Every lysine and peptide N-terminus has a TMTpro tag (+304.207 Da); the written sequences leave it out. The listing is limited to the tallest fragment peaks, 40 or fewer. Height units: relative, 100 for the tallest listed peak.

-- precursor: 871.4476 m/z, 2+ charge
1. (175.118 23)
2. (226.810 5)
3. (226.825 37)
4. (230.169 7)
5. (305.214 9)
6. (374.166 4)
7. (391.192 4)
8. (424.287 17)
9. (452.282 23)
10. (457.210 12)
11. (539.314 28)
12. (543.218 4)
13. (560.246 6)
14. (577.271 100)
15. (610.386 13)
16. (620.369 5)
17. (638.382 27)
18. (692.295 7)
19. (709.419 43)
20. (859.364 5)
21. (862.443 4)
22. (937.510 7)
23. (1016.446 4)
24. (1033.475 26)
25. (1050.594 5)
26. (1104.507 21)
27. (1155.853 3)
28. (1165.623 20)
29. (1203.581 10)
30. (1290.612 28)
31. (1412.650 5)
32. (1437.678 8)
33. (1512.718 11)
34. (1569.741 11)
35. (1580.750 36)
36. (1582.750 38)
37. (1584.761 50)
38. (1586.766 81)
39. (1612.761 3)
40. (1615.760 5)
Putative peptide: FSVAPMLDWTDR 99%
Chemical formula: C73[13C]7H121N17[15N]2O22S; Calculated monoisotopic mass: 1740.8830 Da; Explained intensity: 59%; Bond coverage: 9 of 11; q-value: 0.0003
Explained peaks: y4+ at 577.271, b4+ at 709.419, b2+ at 539.314, y11+ at 1290.612, b3+ at 638.382, y8+ at 1033.475, y1+ at 175.118, b1+ at 452.282, y9+ at 1104.507, b8+ at 1165.623, a1+ at 424.287, a3+ at 610.386, int(PMLD) at 457.210, y10+ at 1203.581, intact tag at 305.214, b6+ at 937.510, y5+ at 692.295, y4-NH3+ at 560.246, b7+ at 1050.594, b3-H2O+ at 620.369, y3-NH3+ at 374.166, y8-NH3+ at 1016.446, y3+ at 391.192, prec-H2O++ at 862.443

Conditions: Digested with trypsin. Instrument used: Orbitrap Fusion Lumos.